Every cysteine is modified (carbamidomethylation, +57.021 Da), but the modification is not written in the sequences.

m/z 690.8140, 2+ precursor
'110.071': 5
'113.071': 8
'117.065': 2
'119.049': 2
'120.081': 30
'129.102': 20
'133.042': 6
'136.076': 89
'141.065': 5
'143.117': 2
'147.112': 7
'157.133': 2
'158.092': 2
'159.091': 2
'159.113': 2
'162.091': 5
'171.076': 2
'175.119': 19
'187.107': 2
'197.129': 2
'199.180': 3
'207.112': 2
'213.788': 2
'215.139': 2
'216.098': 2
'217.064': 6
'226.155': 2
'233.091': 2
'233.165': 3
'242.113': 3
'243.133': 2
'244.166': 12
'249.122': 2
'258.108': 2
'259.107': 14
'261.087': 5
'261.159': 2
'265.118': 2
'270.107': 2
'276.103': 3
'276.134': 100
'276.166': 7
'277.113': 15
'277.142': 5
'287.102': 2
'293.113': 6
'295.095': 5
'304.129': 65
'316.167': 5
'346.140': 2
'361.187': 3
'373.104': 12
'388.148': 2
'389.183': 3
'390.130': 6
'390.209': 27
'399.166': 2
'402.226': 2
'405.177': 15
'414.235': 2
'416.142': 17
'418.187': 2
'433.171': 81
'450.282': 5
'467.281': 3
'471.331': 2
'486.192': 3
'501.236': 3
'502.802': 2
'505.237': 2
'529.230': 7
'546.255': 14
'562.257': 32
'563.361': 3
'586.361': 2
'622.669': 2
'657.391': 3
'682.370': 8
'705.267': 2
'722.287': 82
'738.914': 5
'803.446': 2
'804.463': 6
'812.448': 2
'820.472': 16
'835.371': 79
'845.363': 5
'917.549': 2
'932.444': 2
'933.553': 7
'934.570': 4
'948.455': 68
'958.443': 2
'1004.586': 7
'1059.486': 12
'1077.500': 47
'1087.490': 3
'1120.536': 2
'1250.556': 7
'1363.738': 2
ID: (+26)-NYELLCGDNTR - 80%
Peaks accounted for: {"y1": 175.119, "y2": 276.166, "y3": 390.209, "y4": 505.237, "y5": 562.257, "y6": 722.287, "y7": 835.371, "y7(2+)": 418.187, "y8": 948.455, "y9": 1077.500, "b1": 141.065, "b2": 304.129, "b3": 433.171, "b4": 546.255, "y1-NH3": 158.092, "y6-NH3": 705.267, "y9-H2O": 1059.486, "b2-NH3": 287.102, "b3-NH3": 416.142, "b4-NH3": 529.230, "a1": 113.071, "a2": 276.134, "a3": 405.177, "internal EL-CO": 215.139, "internal NT": 216.098, "internal EL": 243.133, "internal YE-CO": 265.118, "internal YE": 293.113, "internal GDNT": 388.148, "immonium C(cam)": 133.042, "immonium Y": 136.076}

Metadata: The origin of the sample is Homo sapiens. Sample details: strain: LN308 glioblastoma cell line; material: conditioned medium (secretome); medium: serum-free DMEM; extract: ethanol-precipitated proteins, tryptic digest. The digestion used trypsin. How were the spectra acquired? On Q Exactive, using HCD.